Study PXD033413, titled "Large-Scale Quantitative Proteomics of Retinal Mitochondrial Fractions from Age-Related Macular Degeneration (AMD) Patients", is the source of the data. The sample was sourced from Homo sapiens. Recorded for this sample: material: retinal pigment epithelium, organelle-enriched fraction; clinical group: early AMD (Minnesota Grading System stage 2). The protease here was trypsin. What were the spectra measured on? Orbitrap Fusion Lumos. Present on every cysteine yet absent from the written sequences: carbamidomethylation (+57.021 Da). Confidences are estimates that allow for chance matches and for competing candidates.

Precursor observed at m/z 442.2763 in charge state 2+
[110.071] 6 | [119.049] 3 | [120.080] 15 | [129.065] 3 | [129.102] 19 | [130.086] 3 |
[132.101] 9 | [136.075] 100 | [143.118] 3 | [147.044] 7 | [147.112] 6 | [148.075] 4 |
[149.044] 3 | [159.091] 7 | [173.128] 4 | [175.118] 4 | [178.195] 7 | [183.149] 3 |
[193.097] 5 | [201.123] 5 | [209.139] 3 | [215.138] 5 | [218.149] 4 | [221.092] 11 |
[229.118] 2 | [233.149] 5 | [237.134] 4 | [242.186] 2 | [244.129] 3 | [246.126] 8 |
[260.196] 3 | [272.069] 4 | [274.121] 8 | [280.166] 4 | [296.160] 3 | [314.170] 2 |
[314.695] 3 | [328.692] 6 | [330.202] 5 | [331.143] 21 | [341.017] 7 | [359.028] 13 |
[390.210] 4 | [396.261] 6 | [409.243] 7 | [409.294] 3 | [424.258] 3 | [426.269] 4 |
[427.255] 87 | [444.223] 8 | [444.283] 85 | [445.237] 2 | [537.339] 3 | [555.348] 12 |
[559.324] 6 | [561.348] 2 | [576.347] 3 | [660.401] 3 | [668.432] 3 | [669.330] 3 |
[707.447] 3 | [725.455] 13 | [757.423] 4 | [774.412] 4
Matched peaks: 129.10 [y1-18]; 130.09 [y1-17]; 147.11 [y1]; 242.19 [b2]; 396.26 [b4]
Assignment: KLGPQRGK, probability 0.85
Modifications: none; Error: -2.1 ppm; Intensity explained: 6%; Bond coverage: 3 of 7; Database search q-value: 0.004; From protein: FOXL2 neighbor protein (FOXL2NB, Q6ZUU3); Residues: 17-24; Organism: Homo sapiens; Observed mass: 882.538 Da